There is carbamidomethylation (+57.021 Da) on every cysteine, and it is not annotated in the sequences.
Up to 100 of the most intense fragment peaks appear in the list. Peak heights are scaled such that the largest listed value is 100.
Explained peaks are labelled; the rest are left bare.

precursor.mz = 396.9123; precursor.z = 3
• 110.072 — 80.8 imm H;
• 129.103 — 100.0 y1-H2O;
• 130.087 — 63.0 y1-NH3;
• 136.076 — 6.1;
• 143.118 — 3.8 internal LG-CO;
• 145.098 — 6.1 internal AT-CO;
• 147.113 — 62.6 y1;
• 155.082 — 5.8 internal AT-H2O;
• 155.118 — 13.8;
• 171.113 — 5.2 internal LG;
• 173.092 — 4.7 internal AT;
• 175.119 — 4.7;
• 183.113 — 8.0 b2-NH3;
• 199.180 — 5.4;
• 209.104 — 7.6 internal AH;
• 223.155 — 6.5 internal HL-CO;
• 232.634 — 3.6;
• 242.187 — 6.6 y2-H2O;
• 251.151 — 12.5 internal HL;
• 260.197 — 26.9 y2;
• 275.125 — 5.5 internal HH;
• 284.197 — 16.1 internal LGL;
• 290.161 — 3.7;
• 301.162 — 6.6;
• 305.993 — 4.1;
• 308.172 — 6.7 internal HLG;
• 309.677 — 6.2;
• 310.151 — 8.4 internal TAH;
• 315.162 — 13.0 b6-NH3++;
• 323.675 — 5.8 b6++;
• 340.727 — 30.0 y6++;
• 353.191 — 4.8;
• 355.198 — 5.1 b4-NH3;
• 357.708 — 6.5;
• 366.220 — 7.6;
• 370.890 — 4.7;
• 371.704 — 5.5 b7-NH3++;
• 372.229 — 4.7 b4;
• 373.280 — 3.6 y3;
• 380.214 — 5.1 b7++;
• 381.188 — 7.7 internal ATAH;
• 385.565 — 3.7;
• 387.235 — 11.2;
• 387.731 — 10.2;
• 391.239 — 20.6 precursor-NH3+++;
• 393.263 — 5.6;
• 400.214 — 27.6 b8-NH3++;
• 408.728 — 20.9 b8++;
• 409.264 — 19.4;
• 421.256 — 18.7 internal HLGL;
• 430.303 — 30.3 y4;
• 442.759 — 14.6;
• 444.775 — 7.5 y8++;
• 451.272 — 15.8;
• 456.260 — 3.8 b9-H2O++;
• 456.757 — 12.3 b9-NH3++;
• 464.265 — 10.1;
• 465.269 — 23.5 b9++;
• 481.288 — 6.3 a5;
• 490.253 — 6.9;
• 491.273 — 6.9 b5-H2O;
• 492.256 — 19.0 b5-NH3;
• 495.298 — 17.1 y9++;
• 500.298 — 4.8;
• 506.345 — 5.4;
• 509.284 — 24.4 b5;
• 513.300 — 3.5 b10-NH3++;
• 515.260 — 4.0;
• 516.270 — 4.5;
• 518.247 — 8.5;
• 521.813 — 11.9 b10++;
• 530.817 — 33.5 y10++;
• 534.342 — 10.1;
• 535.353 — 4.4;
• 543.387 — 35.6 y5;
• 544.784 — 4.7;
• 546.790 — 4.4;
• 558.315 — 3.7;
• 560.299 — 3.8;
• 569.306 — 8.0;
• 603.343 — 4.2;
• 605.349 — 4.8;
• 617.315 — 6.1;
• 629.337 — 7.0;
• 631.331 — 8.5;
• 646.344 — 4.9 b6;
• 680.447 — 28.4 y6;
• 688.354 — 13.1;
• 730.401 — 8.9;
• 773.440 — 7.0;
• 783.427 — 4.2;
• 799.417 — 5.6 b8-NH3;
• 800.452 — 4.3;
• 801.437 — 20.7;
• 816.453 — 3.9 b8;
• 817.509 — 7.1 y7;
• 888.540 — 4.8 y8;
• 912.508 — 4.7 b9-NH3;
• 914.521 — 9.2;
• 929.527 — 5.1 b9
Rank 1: KATAHHLGLLK (confidence 99%)
PTMs: none
Calculated mass: 1187.7139 Da
Precursor mass error: +1.0 ppm
Share of listed intensity explained: 73%
Precursor neutral mass: 1187.715 Da
Order not shown by the fragments: none

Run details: The analysed material came from Homo sapiens. Method used for fragmentation: HCD.